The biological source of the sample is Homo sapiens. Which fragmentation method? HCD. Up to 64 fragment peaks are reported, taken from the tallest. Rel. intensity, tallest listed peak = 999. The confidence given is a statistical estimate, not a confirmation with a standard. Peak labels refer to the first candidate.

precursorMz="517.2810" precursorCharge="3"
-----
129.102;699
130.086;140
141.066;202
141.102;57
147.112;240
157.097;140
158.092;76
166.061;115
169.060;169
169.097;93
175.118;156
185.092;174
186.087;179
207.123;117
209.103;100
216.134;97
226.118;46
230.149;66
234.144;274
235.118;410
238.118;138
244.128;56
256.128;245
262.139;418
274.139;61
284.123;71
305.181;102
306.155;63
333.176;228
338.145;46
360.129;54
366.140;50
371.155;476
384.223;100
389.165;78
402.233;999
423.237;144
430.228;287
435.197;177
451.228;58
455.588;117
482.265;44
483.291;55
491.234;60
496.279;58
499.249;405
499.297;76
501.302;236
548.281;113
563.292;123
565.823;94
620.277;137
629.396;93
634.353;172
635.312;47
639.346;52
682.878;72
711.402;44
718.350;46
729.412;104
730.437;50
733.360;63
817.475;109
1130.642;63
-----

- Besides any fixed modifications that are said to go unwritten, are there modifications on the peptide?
  The answer is no.

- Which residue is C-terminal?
  That is lysine (K).

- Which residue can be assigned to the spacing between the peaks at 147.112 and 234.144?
  Gap of 87.032 observed, consistent with residue mass 87.032 for serine (S).

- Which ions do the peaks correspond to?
  147.11 = y1+ +K | 234.14 = y2+ +S | 305.18 = y3+ +A | 402.23 = y4+ +P | 501.30 = y5+ +V | 629.40 = y6+ +K | 730.44 = y7+ +T | 817.48 = y8+ +S | 1130.64 = y11+ +AEI | 565.82 = y11++ | 634.35 = y12++ +H | 423.24 = y12+++ | 682.88 = y13++ +P | 455.59 = y13+++ | 186.09 = b2+ +AN | 491.23 = b5+ +PHA | 620.28 = b6+ +E | 733.36 = b7+ +I | 129.10 = y1-H2O+ | 130.09 = y1-NH3+ | 216.13 = y2-H2O+ | 384.22 = y4-H2O+ | 483.29 = y5-H2O+ | 169.06 = b2-NH3+ | 158.09 = a2+ | 238.12 = int PAS-H2O | 256.13 = int PAS | 306.16 = int PHA | 338.15 = int HAE | 435.20 = int PHAE | 451.23 = int HAEI | 548.28 = int PHAEI | 635.31 = int PHAEIS

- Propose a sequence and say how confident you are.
  ANPHAEISTKVPASK
Conf.: near certain